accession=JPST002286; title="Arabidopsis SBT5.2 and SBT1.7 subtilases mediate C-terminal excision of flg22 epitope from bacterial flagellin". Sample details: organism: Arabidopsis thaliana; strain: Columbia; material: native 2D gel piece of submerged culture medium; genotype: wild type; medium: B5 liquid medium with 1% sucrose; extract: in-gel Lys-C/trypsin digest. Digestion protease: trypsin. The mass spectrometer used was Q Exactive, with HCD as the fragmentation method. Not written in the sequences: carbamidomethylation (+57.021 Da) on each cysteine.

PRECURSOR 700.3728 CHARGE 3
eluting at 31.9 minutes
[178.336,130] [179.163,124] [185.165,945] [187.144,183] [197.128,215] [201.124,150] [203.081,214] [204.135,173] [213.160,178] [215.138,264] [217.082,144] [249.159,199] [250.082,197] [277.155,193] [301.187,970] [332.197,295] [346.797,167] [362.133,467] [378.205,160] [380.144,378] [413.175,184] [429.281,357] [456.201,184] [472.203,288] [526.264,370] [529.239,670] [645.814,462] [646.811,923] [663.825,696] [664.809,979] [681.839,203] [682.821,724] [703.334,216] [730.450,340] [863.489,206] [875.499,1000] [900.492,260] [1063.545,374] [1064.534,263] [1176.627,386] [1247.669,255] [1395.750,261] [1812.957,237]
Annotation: 204.135 [y2] | 301.187 [y3] | 429.281 [y4] | 900.492 [y8] | 1063.545 [y9] | 1176.627 [y10] | 1247.669 [y11] | 213.160 [b2] | 185.165 [a2] | 332.197 [LFA internal] | 362.133 [DTY-H2O internal] | 378.205 [TYL internal] | 380.144 [DTY internal] | 472.203 [DENL internal]
Sequences that fit:
- VIDTYLFALYDENLKPGK	90%
Modifications: none; Precursor error: -1.0 ppm; Bond coverage: 8 of 17; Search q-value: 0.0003